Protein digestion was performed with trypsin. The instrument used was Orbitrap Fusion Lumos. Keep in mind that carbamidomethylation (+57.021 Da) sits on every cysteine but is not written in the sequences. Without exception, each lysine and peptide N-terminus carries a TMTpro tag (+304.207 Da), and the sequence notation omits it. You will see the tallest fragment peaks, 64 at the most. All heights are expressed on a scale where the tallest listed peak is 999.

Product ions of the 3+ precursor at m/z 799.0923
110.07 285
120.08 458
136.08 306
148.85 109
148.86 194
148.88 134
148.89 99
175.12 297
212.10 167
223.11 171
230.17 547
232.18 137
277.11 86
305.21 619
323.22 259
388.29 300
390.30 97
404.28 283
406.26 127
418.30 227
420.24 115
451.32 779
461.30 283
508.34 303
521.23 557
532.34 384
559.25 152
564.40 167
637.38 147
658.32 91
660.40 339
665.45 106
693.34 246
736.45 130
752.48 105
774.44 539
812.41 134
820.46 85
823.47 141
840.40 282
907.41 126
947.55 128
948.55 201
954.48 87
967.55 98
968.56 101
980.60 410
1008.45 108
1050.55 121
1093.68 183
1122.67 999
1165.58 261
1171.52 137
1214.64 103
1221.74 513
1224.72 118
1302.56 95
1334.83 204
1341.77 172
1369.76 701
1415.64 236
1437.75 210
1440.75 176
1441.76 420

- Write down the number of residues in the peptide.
  It has 16 residues.

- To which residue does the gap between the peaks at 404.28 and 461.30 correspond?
  Peak-to-peak difference 57.02; matches glycine (G), residue mass 57.02.

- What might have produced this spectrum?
  1. VGAQNFEDVSYESTLK	98%

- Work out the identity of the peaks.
  451.32,y1 +K
564.40,y2 +L
665.45,y3 +T
752.48,y4 +S
404.28,b1 +V
461.30,b2 +G
532.34,b3 +A
660.40,b4 +Q
774.44,b5 +N
1050.55,b7 +FE
1165.58,b8 +D
120.08,Imm-F
136.08,Imm-Y
305.21,tag ion
Likely interfering peptide: KGADIMYTGTLDCWR (3+), giving y1 175.12, y3 521.23, y7 907.41, b4 980.60, y8 1008.45, b5 1093.68, y9 1171.52, b6 1224.72, y10 1302.56, y11 1415.64